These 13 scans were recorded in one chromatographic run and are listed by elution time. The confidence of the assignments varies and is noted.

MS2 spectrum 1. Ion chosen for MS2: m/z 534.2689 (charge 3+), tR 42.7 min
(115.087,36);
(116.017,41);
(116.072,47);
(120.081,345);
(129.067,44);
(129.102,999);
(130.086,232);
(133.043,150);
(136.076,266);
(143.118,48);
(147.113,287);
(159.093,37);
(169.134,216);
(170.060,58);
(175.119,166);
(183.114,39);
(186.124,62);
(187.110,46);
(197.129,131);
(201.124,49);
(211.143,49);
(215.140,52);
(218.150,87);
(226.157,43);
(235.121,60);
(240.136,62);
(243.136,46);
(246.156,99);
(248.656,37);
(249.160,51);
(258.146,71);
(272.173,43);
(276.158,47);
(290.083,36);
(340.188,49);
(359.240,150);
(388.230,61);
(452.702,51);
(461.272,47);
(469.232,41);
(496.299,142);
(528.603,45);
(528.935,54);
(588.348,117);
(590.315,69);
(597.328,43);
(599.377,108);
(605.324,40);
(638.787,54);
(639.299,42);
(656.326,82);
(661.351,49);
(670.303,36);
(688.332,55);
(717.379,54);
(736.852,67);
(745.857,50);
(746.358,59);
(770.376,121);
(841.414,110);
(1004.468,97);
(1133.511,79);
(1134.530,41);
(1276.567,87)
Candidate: KPVE(me)EYANC(cam)HLAR - 75% / KPVEE(me)YANC(cam)HLAR - 15%
These differ only in where the modification sits.
Precursor neutral mass: 1599.785 Da
Interpreted peaks, taking the likeliest candidate:
mz,ion
136.08,Imm-Y
175.12,y(1)
359.24,y(3)
133.04,Imm-C(cam)
496.30,y(4)
770.38,y(6)
841.41,y(7)
246.16,y(2)
1004.47,y(8)
1276.57,y(10)
656.33,y(5)
1133.51,y(9)
736.85,y(12)(2+)
240.14,y(4)-NH3(2+)
688.33,y(11)(2+)
528.94,precursor-NH3(3+) 13C
638.79,y(10)(2+)
340.19,PVE(me) internal
528.60,precursor-NH3(3+)
597.33,b(5)
226.16,b(2)
639.30,y(5)-NH3
469.23,PVE(me)E internal
248.66,y(4)(2+)

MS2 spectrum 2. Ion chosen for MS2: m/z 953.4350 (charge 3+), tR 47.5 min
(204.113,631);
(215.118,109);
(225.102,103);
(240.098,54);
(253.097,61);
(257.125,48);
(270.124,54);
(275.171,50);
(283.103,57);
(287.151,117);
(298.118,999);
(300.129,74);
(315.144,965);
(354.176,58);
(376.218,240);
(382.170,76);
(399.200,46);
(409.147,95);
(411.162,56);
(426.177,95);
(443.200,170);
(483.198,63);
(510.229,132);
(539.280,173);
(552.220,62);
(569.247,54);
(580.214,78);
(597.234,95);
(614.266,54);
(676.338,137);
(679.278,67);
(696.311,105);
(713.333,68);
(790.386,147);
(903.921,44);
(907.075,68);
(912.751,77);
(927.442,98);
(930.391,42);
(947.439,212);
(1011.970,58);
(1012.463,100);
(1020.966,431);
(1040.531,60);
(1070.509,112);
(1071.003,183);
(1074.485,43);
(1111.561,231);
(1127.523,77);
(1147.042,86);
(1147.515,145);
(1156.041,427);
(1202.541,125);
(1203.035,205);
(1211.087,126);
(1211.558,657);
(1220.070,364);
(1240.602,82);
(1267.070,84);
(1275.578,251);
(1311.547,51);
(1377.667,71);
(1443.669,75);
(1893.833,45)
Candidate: no peptide assigned
Precursor neutral mass: 2857.283 Da

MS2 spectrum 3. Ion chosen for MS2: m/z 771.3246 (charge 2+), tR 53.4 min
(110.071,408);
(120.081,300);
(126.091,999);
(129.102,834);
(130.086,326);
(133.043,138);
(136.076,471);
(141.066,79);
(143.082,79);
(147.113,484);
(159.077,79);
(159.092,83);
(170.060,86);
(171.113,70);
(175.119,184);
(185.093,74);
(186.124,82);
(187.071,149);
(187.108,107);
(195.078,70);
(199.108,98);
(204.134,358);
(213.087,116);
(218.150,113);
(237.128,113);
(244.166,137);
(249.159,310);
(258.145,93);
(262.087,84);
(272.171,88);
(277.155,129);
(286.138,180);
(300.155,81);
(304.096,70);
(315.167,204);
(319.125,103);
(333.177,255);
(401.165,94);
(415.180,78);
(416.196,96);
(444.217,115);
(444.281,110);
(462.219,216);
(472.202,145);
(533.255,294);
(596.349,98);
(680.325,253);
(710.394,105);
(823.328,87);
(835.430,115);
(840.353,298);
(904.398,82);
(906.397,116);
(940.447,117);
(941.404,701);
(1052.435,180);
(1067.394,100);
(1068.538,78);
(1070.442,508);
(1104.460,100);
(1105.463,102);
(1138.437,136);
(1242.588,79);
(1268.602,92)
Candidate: ADDK(ac)ETC(cam)FAEEGK - 85%
Mods: acetylation on K4 and carbamidomethylation on C7
Explained intensity: 63%
Precursor neutral mass: 1540.635 Da
Interpreted peaks:
mz,ion
126.09,Imm-K(ac)-NH3
129.10,y(1)-H2O
941.40,y(8)
1070.44,y(9)
147.11,y(1)
204.13,y(2)
130.09,y(1)-NH3
120.08,Imm-F
840.35,y(7)
533.26,y(5)
333.18,y(3)
680.33,y(6)
462.22,y(4)
315.17,y(3)-H2O
286.14,DK(ac) internal
1052.44,y(9)-H2O
187.07,b(2)
472.20,b(4)
133.04,Imm-C(cam)
187.11,y(2)-NH3
401.17,DDK(ac) internal
258.15,DK(ac)-CO internal
823.33,y(7)-NH3
262.09,TC(cam) internal
186.12,y(2)-H2O
300.16,K(ac)E internal
159.08,a(2)
415.18,DK(ac)E internal

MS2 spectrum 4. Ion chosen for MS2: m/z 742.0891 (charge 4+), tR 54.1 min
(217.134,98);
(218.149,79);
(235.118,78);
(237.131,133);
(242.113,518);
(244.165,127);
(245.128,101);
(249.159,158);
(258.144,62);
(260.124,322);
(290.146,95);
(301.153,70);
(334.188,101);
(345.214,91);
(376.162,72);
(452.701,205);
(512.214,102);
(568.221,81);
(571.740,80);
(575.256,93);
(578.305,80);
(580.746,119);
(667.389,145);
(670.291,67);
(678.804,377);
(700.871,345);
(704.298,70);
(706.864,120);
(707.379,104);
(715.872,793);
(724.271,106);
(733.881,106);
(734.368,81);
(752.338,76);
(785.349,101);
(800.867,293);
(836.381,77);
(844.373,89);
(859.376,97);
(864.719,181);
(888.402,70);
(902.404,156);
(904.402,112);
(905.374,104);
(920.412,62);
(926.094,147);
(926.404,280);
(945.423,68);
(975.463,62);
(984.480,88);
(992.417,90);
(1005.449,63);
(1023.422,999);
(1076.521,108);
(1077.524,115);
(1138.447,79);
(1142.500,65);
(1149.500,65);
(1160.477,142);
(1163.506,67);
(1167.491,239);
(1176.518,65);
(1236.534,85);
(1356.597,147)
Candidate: TSALSAK(me3)SC(cam)ESNSPFPVHPGTAEC(cam)C(cam)TK - 35%
Precursor neutral mass: 2964.327 Da
Interpreted peaks:
mz,ion
1023.42,y(9)
242.11,b(3)-H2O
678.80,y(12)(2+)
260.12,b(3)
800.87,y(14)(2+)
1356.60,y(12)
1160.48,y(10)
580.75,y(10)(2+)
1077.52,b(10)
512.21,y(9)(2+)
334.19,PVH internal
844.37,y(15)(2+)
568.22,y(4)
578.31,PFPVH internal
571.74,y(10)-H2O(2+)
752.34,y(13)(2+)
670.29,y(12)-NH3(2+)

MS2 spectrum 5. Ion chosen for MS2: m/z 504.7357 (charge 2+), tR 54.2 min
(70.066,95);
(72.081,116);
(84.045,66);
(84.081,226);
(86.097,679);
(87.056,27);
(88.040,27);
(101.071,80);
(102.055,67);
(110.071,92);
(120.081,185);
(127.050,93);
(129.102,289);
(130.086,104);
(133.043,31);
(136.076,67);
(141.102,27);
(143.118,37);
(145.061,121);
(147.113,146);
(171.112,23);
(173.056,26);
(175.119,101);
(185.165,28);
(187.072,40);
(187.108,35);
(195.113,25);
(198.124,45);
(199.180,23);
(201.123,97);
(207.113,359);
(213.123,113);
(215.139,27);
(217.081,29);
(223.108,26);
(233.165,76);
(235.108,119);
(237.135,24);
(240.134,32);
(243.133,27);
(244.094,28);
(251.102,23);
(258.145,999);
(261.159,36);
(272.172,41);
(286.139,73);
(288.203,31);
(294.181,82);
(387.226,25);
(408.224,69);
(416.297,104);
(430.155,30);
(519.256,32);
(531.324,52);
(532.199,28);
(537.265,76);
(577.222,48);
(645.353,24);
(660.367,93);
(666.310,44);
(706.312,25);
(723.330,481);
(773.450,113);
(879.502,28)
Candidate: (cam)-DLGEENFK - 45% / D(cam)LGEENFK - 40%
These differ only in where the modification sits.
Precursor neutral mass: 1007.457 Da
Interpreted peaks, taking the likeliest candidate:
mz,ion
258.15,a(2)
86.10,Imm-L/I
723.33,y(6)
129.10,y(1)-H2O
84.08,Imm-K-NH3
120.08,Imm-F
147.11,y(1)
145.06,a(1)
130.09,y(1)-NH3
294.18,y(2)
537.27,y(4)
286.14,b(2)
408.22,y(3)
102.06,Imm-E
84.05,Imm-E-H2O
666.31,y(5)
187.07,GE internal
143.12,LG-CO internal
519.26,y(4)-H2O
430.16,GEEN internal
244.09,EN internal
88.04,Imm-D
87.06,Imm-N
173.06,b(1)
171.11,LG internal

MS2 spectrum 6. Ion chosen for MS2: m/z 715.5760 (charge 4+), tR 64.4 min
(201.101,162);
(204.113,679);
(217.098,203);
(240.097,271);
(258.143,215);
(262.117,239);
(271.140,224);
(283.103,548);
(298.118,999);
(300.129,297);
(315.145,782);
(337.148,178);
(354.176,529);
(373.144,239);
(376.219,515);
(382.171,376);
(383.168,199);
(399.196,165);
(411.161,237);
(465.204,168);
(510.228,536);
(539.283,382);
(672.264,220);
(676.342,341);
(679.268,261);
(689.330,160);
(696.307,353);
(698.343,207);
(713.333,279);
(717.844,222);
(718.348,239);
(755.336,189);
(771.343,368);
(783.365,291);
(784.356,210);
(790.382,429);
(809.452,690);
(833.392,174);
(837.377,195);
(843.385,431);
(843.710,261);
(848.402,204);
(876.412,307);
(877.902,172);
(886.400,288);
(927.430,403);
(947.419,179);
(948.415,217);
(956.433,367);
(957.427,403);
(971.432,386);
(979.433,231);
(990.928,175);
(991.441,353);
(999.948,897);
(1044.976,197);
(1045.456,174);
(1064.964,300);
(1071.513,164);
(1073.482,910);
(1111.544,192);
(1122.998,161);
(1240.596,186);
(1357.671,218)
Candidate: WQEGNVFSC(cam)SVMH(cam)EALHNHYTQK - 60% / WQEGNVFSC(cam)SVM(cam)HEALHNHYTQK - 5% / WQEGNVFSC(cam)SVMHE(cam)ALHNHYTQK - 5%
These differ only in where the modification sits.
Precursor neutral mass: 2858.275 Da
Interpreted peaks, taking the likeliest candidate:
mz,ion
298.12,b(2)-NH3
1073.48,y(17)(2+)
999.95,y(16)(2+)
315.15,b(2)
376.22,y(3)
843.39,b(7)-H2O
790.38,y(6)
927.43,y(7)
539.28,y(4)
956.43,y(15)(2+)
696.31,b(6)-H2O
991.44,y(16)-NH3(2+)
676.34,y(5)
876.41,y(14)(2+)
1064.96,y(17)-NH3(2+)
783.37,y(12)(2+)
718.35,y(11)(2+) 13C
271.14,GNV internal
717.84,y(11)(2+)
948.42,b(8)
258.14,y(2)-NH3
1111.54,y(9)
1240.60,y(10)
947.42,y(15)-H2O(2+)
990.93,y(16)-H2O(2+)
1123.00,y(18)(2+)

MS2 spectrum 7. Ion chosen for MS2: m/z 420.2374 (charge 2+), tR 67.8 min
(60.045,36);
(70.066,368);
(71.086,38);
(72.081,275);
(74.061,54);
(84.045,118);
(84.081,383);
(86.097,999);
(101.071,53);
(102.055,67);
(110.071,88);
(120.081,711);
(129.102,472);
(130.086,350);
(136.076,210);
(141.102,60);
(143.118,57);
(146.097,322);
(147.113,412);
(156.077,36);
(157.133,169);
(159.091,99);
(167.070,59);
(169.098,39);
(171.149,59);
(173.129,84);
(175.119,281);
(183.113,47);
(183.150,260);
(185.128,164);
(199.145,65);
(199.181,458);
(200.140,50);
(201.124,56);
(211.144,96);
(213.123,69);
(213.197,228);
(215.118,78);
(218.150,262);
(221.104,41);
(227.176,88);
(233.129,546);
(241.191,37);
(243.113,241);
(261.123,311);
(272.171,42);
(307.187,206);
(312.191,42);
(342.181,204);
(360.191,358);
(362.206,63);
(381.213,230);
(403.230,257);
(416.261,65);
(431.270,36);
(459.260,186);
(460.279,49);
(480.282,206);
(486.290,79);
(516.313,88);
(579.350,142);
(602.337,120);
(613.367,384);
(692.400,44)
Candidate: (+26)-FSVVYAK - 75%
Precursor neutral mass: 838.460 Da
Interpreted peaks:
mz,ion
120.08,Imm-F
233.13,a(2)
129.10,y(1)-H2O
147.11,y(1)
84.08,Imm-K-NH3
360.19,b(3)
130.09,y(1)-NH3
146.10,a(1)
261.12,b(2)
72.08,Imm-V
218.15,y(2)
243.11,b(2)-H2O
381.21,y(3)
136.08,Imm-Y
480.28,y(4)
342.18,b(3)-H2O
459.26,b(4)
579.35,y(5)
199.15,VV internal
362.21,VVY internal
171.15,VV-CO internal
201.12,y(2)-NH3
200.14,y(2)-H2O
60.05,Imm-S

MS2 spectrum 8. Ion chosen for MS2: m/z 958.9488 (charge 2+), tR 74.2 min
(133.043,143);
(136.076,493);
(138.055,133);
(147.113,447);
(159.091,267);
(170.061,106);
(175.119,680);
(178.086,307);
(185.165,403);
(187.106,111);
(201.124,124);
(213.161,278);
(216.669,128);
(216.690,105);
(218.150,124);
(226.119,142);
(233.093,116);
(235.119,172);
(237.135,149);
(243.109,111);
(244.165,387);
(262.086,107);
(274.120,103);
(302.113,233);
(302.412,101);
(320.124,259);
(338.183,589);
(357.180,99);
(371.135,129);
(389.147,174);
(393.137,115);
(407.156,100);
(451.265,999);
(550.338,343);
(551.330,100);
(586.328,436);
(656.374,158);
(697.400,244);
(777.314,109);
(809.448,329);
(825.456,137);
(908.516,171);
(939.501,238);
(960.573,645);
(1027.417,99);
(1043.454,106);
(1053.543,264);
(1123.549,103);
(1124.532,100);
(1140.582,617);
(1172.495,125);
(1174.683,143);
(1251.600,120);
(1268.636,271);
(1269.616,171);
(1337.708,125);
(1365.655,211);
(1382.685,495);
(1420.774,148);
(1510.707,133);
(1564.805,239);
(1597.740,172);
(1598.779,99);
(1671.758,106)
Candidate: (ac)-YNSQNQSNNQFVLYR - 85%
Mods: acetylation on the N-terminus
Explained intensity: 53%
Precursor neutral mass: 1915.883 Da
Interpreted peaks:
mz,ion
451.27,y(3)
175.12,y(1)
1140.58,y(9)
338.18,y(2)
1382.69,y(11)
136.08,Imm-Y
185.17,VL-CO internal
550.34,y(4)
178.09,a(1)
213.16,VL internal
1268.64,y(10)
1053.54,y(8)
320.12,b(2)
697.40,y(5)
939.50,y(7)
302.11,b(2)-H2O
1365.66,y(11)-NH3
389.15,b(3)-H2O
825.46,y(6)
1251.60,y(10)-NH3
243.11,QN internal
777.31,b(6)
1123.55,y(9)-NH3
407.16,b(3)

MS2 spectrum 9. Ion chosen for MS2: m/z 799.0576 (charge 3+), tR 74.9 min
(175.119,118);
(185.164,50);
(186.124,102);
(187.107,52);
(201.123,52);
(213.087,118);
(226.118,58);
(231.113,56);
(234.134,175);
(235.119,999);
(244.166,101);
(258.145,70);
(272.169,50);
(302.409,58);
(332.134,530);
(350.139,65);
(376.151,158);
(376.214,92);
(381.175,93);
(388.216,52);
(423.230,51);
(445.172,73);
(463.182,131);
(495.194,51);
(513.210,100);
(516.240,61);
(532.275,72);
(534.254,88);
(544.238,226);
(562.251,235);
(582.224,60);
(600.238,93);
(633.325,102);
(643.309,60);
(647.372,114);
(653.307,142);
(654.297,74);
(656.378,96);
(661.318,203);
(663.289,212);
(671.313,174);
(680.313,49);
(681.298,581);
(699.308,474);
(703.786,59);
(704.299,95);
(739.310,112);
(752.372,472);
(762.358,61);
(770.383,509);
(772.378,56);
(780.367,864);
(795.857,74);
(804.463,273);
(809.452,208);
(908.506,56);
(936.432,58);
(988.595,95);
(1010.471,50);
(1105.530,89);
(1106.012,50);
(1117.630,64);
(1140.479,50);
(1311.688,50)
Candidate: unidentified
Precursor neutral mass: 2394.151 Da

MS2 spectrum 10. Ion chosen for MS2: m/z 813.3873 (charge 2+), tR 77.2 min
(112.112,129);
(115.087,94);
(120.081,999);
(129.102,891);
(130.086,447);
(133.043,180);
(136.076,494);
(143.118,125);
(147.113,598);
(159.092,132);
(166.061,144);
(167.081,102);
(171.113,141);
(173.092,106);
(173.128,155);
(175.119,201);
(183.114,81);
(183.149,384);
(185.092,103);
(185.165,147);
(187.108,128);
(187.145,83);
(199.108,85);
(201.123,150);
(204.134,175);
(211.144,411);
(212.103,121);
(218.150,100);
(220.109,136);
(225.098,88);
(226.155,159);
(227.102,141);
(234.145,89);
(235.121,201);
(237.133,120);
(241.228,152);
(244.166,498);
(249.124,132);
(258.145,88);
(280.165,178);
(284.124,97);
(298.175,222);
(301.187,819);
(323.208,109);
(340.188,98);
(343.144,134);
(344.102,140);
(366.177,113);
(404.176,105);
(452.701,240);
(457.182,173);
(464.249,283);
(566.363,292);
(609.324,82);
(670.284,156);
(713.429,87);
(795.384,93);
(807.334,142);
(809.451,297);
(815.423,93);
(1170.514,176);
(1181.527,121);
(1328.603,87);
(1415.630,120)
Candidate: (+26)-IASFSQNC(cam)DIYPGK - 85%
Mods: an acetaldehyde adduct on the N-terminus and carbamidomethylation on C8
Explained intensity: 51%
Precursor neutral mass: 1624.760 Da
Interpreted peaks:
mz,ion
120.08,Imm-F
129.10,y(1)-H2O
301.19,y(3)
147.11,y(1)
136.08,Imm-Y
130.09,y(1)-NH3
211.14,b(2)
183.15,a(2)
464.25,y(4)
298.18,b(3)
133.04,Imm-C(cam)
280.17,b(3)-H2O
204.13,y(2)
112.11,a(1)
187.11,y(2)-NH3
1181.53,y(10)
1415.63,y(12)
1328.60,y(11)

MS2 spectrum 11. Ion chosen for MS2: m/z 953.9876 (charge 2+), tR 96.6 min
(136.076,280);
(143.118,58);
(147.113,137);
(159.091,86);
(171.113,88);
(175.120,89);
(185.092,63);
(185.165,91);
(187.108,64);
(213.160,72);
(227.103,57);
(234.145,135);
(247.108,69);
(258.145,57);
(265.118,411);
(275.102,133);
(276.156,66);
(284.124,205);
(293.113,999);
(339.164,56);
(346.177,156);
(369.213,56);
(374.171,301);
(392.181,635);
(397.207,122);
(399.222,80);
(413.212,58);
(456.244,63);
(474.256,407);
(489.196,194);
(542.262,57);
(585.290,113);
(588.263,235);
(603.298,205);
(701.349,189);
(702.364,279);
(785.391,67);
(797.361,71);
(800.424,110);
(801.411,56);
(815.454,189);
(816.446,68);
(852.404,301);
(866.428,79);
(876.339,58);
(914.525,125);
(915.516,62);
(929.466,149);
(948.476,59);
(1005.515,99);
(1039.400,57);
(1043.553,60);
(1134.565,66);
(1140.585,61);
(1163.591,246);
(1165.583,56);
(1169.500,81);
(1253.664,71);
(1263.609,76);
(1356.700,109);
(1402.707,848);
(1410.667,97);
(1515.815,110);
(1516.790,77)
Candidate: EYVLPS(fo)FEVIVEPTEK - 85%
Mods: formylation on S6
Explained intensity: 62%
Precursor neutral mass: 1905.961 Da
Interpreted peaks:
mz,ion
293.11,b(2)
1402.71,y(12)
392.18,b(3)
265.12,a(2)
474.26,y(4)
374.17,b(3)-H2O
136.08,Imm-Y
702.36,y(6)
588.26,PS(fo)FEV internal
603.30,y(5)
489.20,PS(fo)FE internal
701.35,PS(fo)FEVI internal
815.45,y(7)
147.11,y(1)
275.10,b(2)-H2O
914.53,y(8)
585.29,y(5)-H2O
185.17,VL-CO internal
213.16,VL internal
276.16,y(2)
456.24,y(4)-H2O
1043.55,y(9)
227.10,EP internal
258.15,y(2)-H2O

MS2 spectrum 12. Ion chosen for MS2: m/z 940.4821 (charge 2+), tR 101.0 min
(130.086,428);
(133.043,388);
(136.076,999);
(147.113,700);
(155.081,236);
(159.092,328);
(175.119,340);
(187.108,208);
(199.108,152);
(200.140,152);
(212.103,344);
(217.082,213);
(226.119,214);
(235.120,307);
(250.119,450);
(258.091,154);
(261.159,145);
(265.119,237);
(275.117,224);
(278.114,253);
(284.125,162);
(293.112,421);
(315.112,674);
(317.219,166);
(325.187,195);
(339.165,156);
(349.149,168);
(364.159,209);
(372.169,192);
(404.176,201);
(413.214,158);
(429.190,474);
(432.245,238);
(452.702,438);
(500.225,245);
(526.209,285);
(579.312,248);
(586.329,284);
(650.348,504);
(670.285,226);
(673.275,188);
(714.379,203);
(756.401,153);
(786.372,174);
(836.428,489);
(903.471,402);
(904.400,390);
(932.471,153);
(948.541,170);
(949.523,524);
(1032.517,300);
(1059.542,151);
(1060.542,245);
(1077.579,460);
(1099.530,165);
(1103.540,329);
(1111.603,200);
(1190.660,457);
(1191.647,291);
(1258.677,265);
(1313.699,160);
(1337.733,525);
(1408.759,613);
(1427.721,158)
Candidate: GPC(cam)R(cit)AFIQLWAFDAVK - 99%
Mods: carbamidomethylation on C3 and citrullination on R4
Explained intensity: 42%
Precursor neutral mass: 1878.950 Da
Interpreted peaks:
mz,ion
147.11,y(1)
315.11,b(3)
1408.76,y(12)
1337.73,y(11)
949.52,y(8)
650.35,y(6)
836.43,y(7)
1077.58,y(9)
1190.66,y(10)
130.09,y(1)-NH3
133.04,Imm-C(cam)
159.09,Imm-W
526.21,b(5)-NH3
579.31,y(5)
1060.54,y(9)-NH3
432.25,y(4)
155.08,b(2)
673.28,b(6)-NH3
786.37,b(7)-NH3
317.22,y(3)
258.09,PC(cam) internal
261.16,FI internal

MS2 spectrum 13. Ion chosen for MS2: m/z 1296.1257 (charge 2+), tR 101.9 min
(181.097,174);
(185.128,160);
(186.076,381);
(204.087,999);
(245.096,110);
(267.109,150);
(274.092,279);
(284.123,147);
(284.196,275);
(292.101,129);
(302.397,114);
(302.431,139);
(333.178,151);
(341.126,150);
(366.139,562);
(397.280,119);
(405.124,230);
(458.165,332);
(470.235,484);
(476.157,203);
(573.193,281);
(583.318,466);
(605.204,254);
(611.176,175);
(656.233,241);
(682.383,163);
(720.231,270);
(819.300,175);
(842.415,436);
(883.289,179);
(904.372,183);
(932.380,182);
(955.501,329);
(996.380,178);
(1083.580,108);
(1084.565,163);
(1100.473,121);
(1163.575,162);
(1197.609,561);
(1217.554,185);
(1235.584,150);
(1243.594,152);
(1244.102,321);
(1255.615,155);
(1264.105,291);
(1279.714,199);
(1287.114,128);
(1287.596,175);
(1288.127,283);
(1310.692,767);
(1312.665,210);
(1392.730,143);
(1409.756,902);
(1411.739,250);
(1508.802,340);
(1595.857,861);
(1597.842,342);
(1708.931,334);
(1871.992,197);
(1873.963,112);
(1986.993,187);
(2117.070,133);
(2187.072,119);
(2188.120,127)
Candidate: M(ox)PC(cam)AEDYLSVVLNQLC(cam)VLHE(cam)K - 60% / M(ox)PC(cam)AEDYLSVVLNQLC(cam)VLH(cam)EK - 5%
These differ only in where the modification sits.
Precursor neutral mass: 2590.237 Da
Interpreted peaks, taking the likeliest candidate:
mz,ion
1409.76,y(11)
1595.86,y(13)
1310.69,y(10)
1197.61,y(9)
470.24,y(3)
583.32,y(4)
842.42,y(6)
1508.80,y(12)
1708.93,y(14)
955.50,y(7)
573.19,PC(cam)AED internal
720.23,b(6)
605.20,b(5)
656.23,b(6)-CH4SO
405.12,b(3)
476.16,b(4)
1871.99,y(15)
1986.99,y(16)
1217.55,b(11)-CH4SO
932.38,b(8)-CH4SO
883.29,b(7)
996.38,b(8)
1287.60,precursor-NH3(2+)
819.30,b(7)-CH4SO
181.10,b(2)-CH4SO
682.38,y(5)
333.18,y(2)
341.13,b(3)-CH4SO
1392.73,y(11)-NH3
1287.11,precursor-H2O(2+)
2187.07,y(18)
245.10,b(2)
1083.58,y(8)

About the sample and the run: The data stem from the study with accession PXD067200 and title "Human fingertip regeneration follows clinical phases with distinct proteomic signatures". Derived from Homo sapiens. Conditions of this sample: material: wound fluid; clinical group: fingertip amputation wound; treatment: silicone finger cap. Digested with trypsin. These spectra were measured on Q Exactive HF.